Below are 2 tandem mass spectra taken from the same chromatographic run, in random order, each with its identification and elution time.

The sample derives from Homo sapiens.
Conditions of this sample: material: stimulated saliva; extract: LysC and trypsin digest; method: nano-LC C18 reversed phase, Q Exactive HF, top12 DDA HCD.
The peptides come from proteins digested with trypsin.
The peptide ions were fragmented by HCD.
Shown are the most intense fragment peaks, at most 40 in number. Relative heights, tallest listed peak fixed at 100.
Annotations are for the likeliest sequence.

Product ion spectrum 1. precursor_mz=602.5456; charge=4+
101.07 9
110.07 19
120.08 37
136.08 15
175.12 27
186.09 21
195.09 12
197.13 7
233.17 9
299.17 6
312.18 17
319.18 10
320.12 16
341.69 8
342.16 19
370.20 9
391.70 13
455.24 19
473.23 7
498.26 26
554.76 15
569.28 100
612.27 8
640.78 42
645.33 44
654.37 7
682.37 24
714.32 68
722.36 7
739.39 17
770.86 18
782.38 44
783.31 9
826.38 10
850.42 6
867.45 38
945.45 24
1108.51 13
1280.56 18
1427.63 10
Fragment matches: 175.12 = y1 | 312.18 = y2 | 498.26 = y3 | 645.33 = y4 | 782.38 = y5 | 391.70 = y5 2+ | 945.45 = y6 | 473.23 = y6 2+ | 1108.51 = y7 | 554.76 = y7 2+ | 612.27 = y8 2+ | 1280.56 = y9 | 640.78 = y9 2+ | 1427.63 = y10 | 714.32 = y10 2+ | 770.86 = y11 2+ | 195.09 = b2 | 342.16 = b3 | 455.24 = b4 | 569.28 = b5 | 682.37 = b6 | 341.69 = b6 2+ | 739.39 = b7 | 370.20 = b7 2+ | 867.45 = b8 | 826.38 = y12-NH3 2+ | 722.36 = b7-NH3 | 850.42 = b8-NH3 | 654.37 = a6 | 186.09 = internal GQ | 299.17 = internal LGQ | 320.12 = internal FGD | 101.07 = immonium Q | 110.07 = immonium H | 120.08 = immonium F | 136.08 = immonium Y
Putative peptide: HGFLNLGQIFGDYYHFWHR
Certainty: confident, 99%
tR = 143.5 min

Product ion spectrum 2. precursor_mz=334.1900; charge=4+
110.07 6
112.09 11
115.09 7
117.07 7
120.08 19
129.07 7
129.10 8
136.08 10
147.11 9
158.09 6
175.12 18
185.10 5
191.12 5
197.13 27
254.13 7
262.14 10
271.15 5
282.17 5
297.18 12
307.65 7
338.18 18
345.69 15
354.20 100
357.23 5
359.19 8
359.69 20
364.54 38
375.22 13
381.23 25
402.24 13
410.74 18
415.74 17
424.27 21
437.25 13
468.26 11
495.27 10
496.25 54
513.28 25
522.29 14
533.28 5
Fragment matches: 175.12 = y1 | 338.18 = y2 | 437.25 = y3 | 297.18 = y4 2+ | 354.20 = y5 2+ | 410.74 = y6 2+ | 468.26 = y7 2+ | 364.54 = y8 3+ | 402.24 = y9 3+ | 158.09 = y1-NH3 | 345.69 = y5-NH3 2+ | 381.23 = b3-H2O | 191.12 = b3-H2O 2+ | 496.25 = b4-H2O | 271.15 = internal NR | 533.28 = internal NRVY | 112.09 = immonium R-NH3 | 136.08 = immonium Y
Putative peptide: EIRDINRVYR
Certainty: confident, 99%
tR = 51.1 min